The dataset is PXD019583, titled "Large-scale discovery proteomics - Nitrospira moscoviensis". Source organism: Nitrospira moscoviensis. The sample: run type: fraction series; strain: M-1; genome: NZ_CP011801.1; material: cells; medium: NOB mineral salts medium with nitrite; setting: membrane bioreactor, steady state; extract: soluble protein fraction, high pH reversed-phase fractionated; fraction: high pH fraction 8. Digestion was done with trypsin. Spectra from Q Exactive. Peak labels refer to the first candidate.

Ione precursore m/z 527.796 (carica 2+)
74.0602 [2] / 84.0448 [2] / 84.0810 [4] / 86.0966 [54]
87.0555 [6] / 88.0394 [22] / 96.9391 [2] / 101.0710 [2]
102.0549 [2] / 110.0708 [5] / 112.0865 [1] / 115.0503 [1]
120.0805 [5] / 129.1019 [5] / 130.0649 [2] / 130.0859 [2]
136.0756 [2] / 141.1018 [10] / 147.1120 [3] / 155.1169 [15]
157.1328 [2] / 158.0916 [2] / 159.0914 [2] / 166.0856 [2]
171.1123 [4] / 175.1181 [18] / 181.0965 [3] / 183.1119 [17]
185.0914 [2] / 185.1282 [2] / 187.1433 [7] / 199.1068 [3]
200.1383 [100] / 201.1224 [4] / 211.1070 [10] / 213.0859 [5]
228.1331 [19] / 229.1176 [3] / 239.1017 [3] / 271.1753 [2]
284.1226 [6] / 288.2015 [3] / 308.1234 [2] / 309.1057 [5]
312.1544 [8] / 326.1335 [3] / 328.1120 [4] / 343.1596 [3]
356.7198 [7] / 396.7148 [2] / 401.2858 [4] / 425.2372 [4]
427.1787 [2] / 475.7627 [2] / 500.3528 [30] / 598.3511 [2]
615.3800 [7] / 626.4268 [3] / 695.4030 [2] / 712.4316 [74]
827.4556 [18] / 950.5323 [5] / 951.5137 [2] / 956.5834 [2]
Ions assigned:
ion	m/z
y1 +R	175.1181
y2 +L	288.2015
y3 +L	401.2858
y4 +V	500.3528
y5 +D	615.3800
y6 +P	712.4316
y6(2+)	356.7198
y7 +D	827.4556
b2 +NI	228.1331
b3 +D	343.1596
y1-NH3	158.0916
y2-NH3	271.1753
y5-NH3	598.3511
y6-NH3	695.4030
b2-NH3	211.1070
b3-NH3	326.1335
a1	87.0555
a2	200.1383
DP-CO internal	185.0914
ID-CO internal	201.1224
DP internal	213.0859
ID internal	229.1176
PDV internal	312.1544
DPD internal	328.1120
PDVL internal	425.2372
DPDV internal	427.1787
imm(L/I)	86.0966
imm(D)	88.0394
imm(R-NH3)	112.0865
Peptide: NIDPDVLLR, very high, 99%
Calculated monoisotopic mass: 1053.5819 Da
Matched intensity: 75%
Species: Nitrospira moscoviensis